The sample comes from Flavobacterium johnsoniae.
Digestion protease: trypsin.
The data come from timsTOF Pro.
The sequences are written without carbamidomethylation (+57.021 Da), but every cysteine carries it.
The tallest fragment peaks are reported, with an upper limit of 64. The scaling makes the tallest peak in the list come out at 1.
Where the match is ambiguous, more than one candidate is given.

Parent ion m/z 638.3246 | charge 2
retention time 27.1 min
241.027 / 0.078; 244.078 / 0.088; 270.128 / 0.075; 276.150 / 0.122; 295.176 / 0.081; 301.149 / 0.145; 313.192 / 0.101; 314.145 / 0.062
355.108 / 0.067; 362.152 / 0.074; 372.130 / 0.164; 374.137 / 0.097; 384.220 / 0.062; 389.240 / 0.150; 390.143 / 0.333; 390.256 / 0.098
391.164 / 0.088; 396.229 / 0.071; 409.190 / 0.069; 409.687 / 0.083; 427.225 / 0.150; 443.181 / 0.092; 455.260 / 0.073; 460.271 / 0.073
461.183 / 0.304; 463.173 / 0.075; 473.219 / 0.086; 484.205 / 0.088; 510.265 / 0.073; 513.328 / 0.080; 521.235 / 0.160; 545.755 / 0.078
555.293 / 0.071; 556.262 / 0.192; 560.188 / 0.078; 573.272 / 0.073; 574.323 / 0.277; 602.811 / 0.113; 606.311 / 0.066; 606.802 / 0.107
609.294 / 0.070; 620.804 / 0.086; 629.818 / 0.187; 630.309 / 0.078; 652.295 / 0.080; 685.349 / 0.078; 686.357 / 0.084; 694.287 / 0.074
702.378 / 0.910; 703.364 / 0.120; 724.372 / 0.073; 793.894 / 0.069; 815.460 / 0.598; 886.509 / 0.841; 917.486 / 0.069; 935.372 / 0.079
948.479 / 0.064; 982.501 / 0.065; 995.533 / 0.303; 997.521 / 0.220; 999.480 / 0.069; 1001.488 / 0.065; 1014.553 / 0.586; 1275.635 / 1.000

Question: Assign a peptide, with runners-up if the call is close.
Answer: CTQAIQNAIEK
ID confidence: 99%

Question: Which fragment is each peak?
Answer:
244.078: b2-H2O
276.150: y2
301.149: int(TQA)
314.145: int(QNA)
362.152: a3
372.130: b3-H2O
389.240: y3
390.143: b3
460.271: y4
461.183: b4
556.262: b5-H2O
574.323: y5
629.818: p-NH3++
685.349: y6-NH3
702.378: y6
815.460: y7
886.509: y8
997.521: y9-NH3
1014.553: y9
1275.635: p

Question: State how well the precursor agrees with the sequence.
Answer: We calculate m/z 638.3217, so the error is +4.5 ppm.

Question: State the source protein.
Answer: Polygalacturonase (BKM63_19770, A0A1J7CF78), residues 38 to 48.